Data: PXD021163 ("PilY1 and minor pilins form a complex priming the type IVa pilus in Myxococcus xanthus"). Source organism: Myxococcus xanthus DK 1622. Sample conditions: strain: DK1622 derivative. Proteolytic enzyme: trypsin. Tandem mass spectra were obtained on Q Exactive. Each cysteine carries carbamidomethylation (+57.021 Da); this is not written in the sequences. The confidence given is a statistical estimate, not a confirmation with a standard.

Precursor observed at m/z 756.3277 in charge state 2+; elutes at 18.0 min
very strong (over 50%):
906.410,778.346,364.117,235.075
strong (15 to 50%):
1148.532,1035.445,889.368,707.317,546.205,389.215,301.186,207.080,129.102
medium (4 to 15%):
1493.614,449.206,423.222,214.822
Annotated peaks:
y4	389.215
y7	707.317
y8	778.346
y9	906.410
y10	1035.445
y11	1148.532
b2	235.075
b3	364.117
y1-H2O	129.102
y9-NH3	889.368
a2	207.080
Candidate: M[Oxidation]SELEQACSAGNAK
Confidence: very high
Next best: none in contention
Modifications: oxidation on M1 | Precursor mass error: +1.1 ppm | Share of listed intensity explained: 84% | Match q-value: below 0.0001 | Order not shown by the fragments: M1-S2, C8-A10, G11-K14